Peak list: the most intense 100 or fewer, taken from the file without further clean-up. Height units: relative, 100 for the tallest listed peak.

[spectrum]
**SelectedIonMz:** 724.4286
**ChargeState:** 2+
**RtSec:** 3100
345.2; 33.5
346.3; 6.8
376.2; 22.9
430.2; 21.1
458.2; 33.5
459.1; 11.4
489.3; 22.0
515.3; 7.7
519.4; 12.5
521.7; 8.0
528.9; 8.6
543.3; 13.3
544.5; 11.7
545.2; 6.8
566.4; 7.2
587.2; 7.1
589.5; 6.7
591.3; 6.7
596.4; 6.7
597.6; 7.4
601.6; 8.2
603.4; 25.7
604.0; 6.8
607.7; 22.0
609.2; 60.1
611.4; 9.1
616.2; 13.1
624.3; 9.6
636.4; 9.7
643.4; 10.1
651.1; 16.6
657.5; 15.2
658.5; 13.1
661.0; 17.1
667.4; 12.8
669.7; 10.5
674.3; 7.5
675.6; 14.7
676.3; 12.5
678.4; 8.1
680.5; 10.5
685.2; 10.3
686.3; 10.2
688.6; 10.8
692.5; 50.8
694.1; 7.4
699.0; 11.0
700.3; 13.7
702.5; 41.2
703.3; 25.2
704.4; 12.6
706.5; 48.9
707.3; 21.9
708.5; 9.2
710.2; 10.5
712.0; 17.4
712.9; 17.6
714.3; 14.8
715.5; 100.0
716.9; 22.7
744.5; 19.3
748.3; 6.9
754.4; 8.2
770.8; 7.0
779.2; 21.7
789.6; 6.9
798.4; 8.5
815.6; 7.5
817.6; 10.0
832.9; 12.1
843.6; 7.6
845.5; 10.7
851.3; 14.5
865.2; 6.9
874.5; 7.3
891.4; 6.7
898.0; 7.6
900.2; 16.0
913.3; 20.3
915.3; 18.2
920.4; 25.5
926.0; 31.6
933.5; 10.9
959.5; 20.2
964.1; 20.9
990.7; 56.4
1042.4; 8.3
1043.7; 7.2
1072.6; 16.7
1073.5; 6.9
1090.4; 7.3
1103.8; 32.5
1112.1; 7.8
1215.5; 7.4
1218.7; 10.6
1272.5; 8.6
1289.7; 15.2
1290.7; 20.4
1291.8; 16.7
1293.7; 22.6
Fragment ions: y1 +K[TMT6plex] 376.2, y2 +L 489.3, y3 +N 603.4, y6 +TQT 933.5, y7 +G 990.7, y8 +I 1103.8, b1 +[TMT6plex]-D 345.2, b2 +I 458.2, b3 +G 515.3, b4 +T 616.2, b5 +Q 744.5, b6 +T 845.5, b7 +N 959.5, b8 +L 1072.6, y5-NH3 815.6, a2 430.2, p-H2O 2+ 715.5, b2 iso1 459.1, b8 iso1 1073.5
Candidates:
* [TMT6plex]-DIGTQTNLK[TMT6plex]	firm
Modifications: a TMT 6/10/11-plex tag on the N-terminus and a TMT 6/10/11-plex tag on K9 | Explained intensity: 29% | Bond coverage: 8 of 8 | Organism: Homo sapiens | Measured neutral mass: 1446.843 Da

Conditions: Sample organism: Homo sapiens. The sample: fraction: 2. Proteolytic enzyme: trypsin. For these measurements the instrument was Orbitrap Fusion Lumos and fragmentation was done by CID. The fragment scans are low resolution (about ±0.5 m/z).